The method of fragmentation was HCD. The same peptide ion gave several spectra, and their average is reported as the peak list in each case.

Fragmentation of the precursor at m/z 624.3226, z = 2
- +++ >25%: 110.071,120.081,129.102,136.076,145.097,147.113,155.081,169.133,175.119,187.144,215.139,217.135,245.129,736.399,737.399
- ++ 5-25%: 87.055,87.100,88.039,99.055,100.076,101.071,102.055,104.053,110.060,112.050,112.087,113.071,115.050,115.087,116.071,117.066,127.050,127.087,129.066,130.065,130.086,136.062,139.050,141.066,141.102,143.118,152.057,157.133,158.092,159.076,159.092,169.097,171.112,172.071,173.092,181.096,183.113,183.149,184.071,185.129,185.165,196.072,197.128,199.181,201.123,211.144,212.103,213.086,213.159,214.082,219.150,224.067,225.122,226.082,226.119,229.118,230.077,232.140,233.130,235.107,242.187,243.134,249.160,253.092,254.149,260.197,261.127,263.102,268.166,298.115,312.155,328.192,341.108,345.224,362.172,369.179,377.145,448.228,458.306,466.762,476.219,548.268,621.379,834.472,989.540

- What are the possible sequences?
  GGGSGPVDYLLGR
Assignment confidence: almost certain

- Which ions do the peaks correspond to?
  87.055 → a2
88.039 → immonium D
112.087 → immonium R-NH3
115.050 → b2
136.076 → immonium Y
158.092 → y1-NH3
172.071 → b3
175.119 → y1
232.140 → y2
298.115 → b5-H2O
345.224 → y3
458.306 → y4
466.762 → y8++
621.379 → y5
736.399 → y6
989.540 → y9

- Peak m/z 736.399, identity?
  The m/z 736.399 peak is y6, meaning the last 6 residues (DYLLGR), charge 1+.

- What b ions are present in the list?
  b2 and b3.